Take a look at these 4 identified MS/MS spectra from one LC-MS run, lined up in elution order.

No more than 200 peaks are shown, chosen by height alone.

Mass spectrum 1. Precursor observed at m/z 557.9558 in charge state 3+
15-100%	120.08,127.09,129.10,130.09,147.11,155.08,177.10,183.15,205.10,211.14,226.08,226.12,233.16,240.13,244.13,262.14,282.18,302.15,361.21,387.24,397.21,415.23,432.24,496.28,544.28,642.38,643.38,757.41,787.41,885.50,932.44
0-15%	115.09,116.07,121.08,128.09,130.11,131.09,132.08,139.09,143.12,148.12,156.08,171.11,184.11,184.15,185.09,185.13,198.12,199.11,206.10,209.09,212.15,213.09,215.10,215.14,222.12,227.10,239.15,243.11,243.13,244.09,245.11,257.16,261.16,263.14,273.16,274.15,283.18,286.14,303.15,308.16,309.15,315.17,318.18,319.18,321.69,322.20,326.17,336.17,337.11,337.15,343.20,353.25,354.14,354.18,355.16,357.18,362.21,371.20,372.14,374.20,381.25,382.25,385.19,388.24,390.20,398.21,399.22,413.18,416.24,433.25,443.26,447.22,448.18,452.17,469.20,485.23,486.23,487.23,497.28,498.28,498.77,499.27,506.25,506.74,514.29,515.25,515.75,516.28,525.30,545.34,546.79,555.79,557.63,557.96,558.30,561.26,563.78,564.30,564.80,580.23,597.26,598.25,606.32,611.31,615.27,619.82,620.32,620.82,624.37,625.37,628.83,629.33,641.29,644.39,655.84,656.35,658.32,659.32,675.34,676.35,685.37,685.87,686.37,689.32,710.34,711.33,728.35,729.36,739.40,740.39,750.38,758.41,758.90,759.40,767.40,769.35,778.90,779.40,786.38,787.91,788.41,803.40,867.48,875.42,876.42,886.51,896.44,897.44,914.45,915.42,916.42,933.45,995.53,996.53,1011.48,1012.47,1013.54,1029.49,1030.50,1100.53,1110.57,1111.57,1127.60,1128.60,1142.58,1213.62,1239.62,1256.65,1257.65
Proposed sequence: PGFLENQKDPLAVDK via the M+1 peak - very likely
Ions assigned: y1 = 147.11 | y2 = 262.14 | y3 = 361.21 | y4 = 432.24 | y6 = 642.38 | y6 2+ = 321.69 | y7 = 757.41 | y8 = 885.50 | y8 2+ = 443.26 | y10 = 1127.60 | y10 2+ = 564.30 | y11 = 1256.65 | y11 2+ = 628.83 | y12 2+ = 685.37 | y13 2+ = 758.90 | y14 2+ = 787.41 | b2 = 155.08 | b3 = 302.15 | b4 = 415.23 | b5 = 544.28 | b6 = 658.32 | b7 = 786.38 | b9 = 1029.49 | b9 2+ = 515.25 | b10 2+ = 563.78 | b11 = 1239.62 | b11 2+ = 620.32 | b12 2+ = 655.84 | y1-H2O = 129.10 | y1-NH3 = 130.09 | y2-H2O = 244.13 | y2-NH3 = 245.11 | y3-H2O = 343.20 | y6-H2O = 624.37 | y7-H2O = 739.40 | y9-NH3 = 996.53 | y9-H2O 2+ = 498.28 | y10-NH3 = 1110.57 | y10-NH3 2+ = 555.79 | y11-H2O 2+ = 619.82 | y14-NH3 2+ = 778.90 | b6-NH3 = 641.29 | b7-NH3 = 769.35 | b8-NH3 = 897.44 | b9-H2O = 1011.48 | b9-NH3 = 1012.47 | b9-H2O 2+ = 506.25 | b9-NH3 2+ = 506.74 | a2 = 127.09 | a3 = 274.15 | a4 = 387.24 | a5 = 516.28 | p 3+ = 557.63 | int AV-CO = 143.12 | int AV = 171.11 | int GF-CO = 177.10 | int PL-CO = 183.15 | int DP-CO = 185.09 | int LA = 185.13 | int GF = 205.10 | int PL = 211.14 | int DP = 213.09 | int VD = 215.10 | int LE-CO = 215.14 | int EN-H2O = 226.08 | int FL-CO = 233.16 | int NQ = 243.11 | int LE = 243.13 | int EN = 244.09 | int QK = 257.16 | int FL = 261.16 | int PLA = 282.18 | int AVD = 286.14 | int GFL = 318.18 | int DPL = 326.17 | int LEN = 357.18 | int NQK = 371.20 | int PLAV = 381.25 | int FLE = 390.20 | int DPLA = 397.21 | int LAVD = 399.22 | int GFLE = 447.22 | int LENQ = 485.23 | int NQKD = 486.23 | int PLAVD = 496.28 | immonium F = 120.08 | immonium F isotope = 121.08 | a2 isotope = 128.09 | y1-H2O isotope = 130.11 | y1-NH3 isotope = 131.09 | y1 isotope = 148.12 | b2 isotope = 156.08 | int PL-CO isotope = 184.15 | int GF isotope = 206.10 | int PL isotope = 212.15 | y2 isotope = 263.14 | int PLA isotope = 283.18 | b3 isotope = 303.15 | int GFL isotope = 319.18 | y6 2+ isotope = 322.20 | y3 isotope = 362.21 | int PLAV isotope = 382.25 | a4 isotope = 388.24 | int DPLA isotope = 398.21 | b4 isotope = 416.24 | y4 isotope = 433.25 | int NQKD isotope = 487.23 | int PLAVD isotope = 497.28 | y9-H2O 2+ isotope = 498.77 | y9-H2O 2+ 2nd isotope = 499.27 | b9 2+ isotope = 515.75 | p 3+ isotope = 557.96 | p 3+ 2nd isotope = 558.30 | y10 2+ isotope = 564.80 | b11 2+ isotope = 620.82 | y6-H2O isotope = 625.37 | y11 2+ isotope = 629.33 | y6 isotope = 643.38 | y6 2nd isotope = 644.39 | b12 2+ isotope = 656.35 | b6 isotope = 659.32 | y12 2+ isotope = 685.87 | y12 2+ 2nd isotope = 686.37 | y7 isotope = 758.41 | y13 2+ isotope = 759.40 | y14-NH3 2+ isotope = 779.40 | y14 2+ isotope = 787.91 | y14 2+ 2nd isotope = 788.41 | y8 isotope = 886.51 | b9 isotope = 1030.50 | y10-NH3 isotope = 1111.57 | y10 isotope = 1128.60 | y11 isotope = 1257.65

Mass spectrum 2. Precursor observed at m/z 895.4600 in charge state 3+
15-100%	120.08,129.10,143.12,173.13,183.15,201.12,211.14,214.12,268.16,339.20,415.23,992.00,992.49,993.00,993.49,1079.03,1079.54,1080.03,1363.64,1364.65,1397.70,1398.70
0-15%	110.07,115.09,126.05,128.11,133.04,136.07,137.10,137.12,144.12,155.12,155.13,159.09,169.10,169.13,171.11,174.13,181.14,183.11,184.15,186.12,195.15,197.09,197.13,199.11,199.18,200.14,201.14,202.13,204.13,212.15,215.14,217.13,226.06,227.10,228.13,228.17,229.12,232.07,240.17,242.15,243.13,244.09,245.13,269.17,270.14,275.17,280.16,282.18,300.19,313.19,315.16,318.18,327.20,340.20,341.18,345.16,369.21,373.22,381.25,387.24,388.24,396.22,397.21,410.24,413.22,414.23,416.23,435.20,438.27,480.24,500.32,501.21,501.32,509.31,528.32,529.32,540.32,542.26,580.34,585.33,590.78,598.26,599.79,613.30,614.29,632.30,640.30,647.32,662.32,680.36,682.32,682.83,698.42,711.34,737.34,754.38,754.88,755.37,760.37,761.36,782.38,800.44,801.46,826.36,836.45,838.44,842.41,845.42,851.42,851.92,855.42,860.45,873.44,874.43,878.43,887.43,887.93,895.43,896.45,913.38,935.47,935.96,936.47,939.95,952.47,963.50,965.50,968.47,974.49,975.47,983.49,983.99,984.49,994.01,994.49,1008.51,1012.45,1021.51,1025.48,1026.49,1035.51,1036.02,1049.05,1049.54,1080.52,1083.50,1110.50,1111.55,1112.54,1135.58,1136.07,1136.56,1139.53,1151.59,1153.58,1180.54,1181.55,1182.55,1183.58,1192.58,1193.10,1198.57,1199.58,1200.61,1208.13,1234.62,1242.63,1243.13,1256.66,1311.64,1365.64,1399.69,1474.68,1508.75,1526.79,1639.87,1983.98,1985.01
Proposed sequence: TVVNISSLC(+57.02)ALQPFKGWALYC(+57.02)AGK via the M+1 peak - very likely
Ions assigned: y2 = 204.13 | y3 = 275.17 | y4 = 435.20 | y5 = 598.26 | y6 = 711.34 | y7 = 782.38 | y8 = 968.47 | y9 = 1025.48 | y10 = 1153.58 | y12 = 1397.70 | y16 2+ = 935.47 | y17 2+ = 992.00 | y18 2+ = 1035.51 | y19 2+ = 1079.03 | y20 2+ = 1135.58 | y21 2+ = 1192.58 | b2 = 201.12 | b3 = 300.19 | b4 = 414.23 | b9 = 974.49 | y1-H2O = 129.10 | y2-H2O = 186.12 | y10-NH3 = 1136.56 | y13-NH3 = 1508.75 | y17-NH3 2+ = 983.49 | y21-H2O 2+ = 1183.58 | b2-H2O = 183.11 | b3-H2O = 282.18 | b4-H2O = 396.22 | b4-NH3 = 397.21 | b5-H2O = 509.31 | a2 = 173.13 | int VVN = 313.19 | int NIS = 315.16 | int VNI = 327.20 | int LQP = 339.20 | int LC(+57.02)A = 345.16 | int PFK = 373.22 | int ALQP = 410.24 | immonium F = 120.08 | immonium C(cam) = 133.04 | immonium Y = 136.07 | immonium W = 159.09 | a2 isotope = 174.13 | b2 isotope = 202.13 | int LQP isotope = 340.20 | y17-NH3 2+ isotope = 983.99 | y17-NH3 2+ 2nd isotope = 984.49 | y17 2+ isotope = 992.49 | y17 2+ 2nd isotope = 993.00 | y17 2+ 3rd isotope = 993.49 | y9 isotope = 1026.49 | y18 2+ isotope = 1036.02 | y19 2+ isotope = 1079.54 | y12 isotope = 1398.70 | y12 2nd isotope = 1399.69

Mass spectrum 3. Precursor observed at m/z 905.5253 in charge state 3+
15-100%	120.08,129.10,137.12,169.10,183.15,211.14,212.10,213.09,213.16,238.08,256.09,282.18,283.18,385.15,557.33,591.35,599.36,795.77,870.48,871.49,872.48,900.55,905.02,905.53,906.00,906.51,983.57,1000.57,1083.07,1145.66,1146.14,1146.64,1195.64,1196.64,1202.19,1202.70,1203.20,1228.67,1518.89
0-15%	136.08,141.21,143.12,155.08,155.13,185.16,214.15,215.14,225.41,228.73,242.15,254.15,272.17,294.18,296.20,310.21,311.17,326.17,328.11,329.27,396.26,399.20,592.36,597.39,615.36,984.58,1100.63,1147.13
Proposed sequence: GPGVLGIQRPGLLFLPDLPSAPFVPR via the M+1 peak - very likely
Ions assigned: y2 = 272.17 | y5 = 615.36 | y8 = 870.48 | y9 = 983.57 | y11 = 1195.64 | y21 2+ = 1145.66 | y22 2+ = 1202.19 | b2 = 155.08 | b3 = 212.10 | b4 = 311.17 | a4 = 283.18 | int PGV = 254.15 | int LPD = 326.17 | immonium F = 120.08 | y8 isotope = 871.49 | y9 isotope = 984.58 | y11 isotope = 1196.64 | y22 2+ isotope = 1202.70 | y22 2+ 2nd isotope = 1203.20

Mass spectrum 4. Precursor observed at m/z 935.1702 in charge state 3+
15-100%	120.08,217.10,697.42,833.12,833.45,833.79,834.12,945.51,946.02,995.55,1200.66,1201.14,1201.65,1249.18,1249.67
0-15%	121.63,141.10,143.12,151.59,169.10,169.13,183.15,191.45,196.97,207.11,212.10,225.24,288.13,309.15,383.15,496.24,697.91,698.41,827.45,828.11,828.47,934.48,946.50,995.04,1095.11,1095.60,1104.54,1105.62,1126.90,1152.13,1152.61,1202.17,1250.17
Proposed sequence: FSAPPNSLVSFFDASLPGTLPVLNRR via the M+1 peak - very likely
Ions assigned: y13 2+ = 697.42 | y15 2+ = 828.47 | y17 2+ = 945.51 | y18 2+ = 995.04 | y20 2+ = 1095.11 | y21 2+ = 1152.13 | y22 2+ = 1200.66 | y23 2+ = 1249.18 | y23 3+ = 833.12 | b2-H2O = 217.10 | b3-H2O = 288.13 | a2 = 207.11 | int AP-CO = 141.10 | int AP = 169.10 | int PN = 212.10 | int PPN = 309.15 | immonium F = 120.08 | y13 2+ isotope = 697.91 | y13 2+ 2nd isotope = 698.41 | y23 3+ isotope = 833.45 | y23 3+ 2nd isotope = 833.79 | y23 3+ 3rd isotope = 834.12 | y18 2+ isotope = 995.55 | y23 2+ isotope = 1249.67 | y23 2+ 2nd isotope = 1250.17

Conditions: Species: Homo sapiens. The study asks whether the androgen dihydrotestosterone changes the proteome of primary human proximal tubular epithelial cells, compared with estradiol and control treatment. Proteomes were quantified with a spike-in SILAC standard in 4 independent experiments, and each sample was fractionated before LC-MS. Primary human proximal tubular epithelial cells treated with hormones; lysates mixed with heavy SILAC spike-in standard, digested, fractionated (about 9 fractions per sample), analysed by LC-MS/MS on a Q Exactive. Fragmentation used: HCD.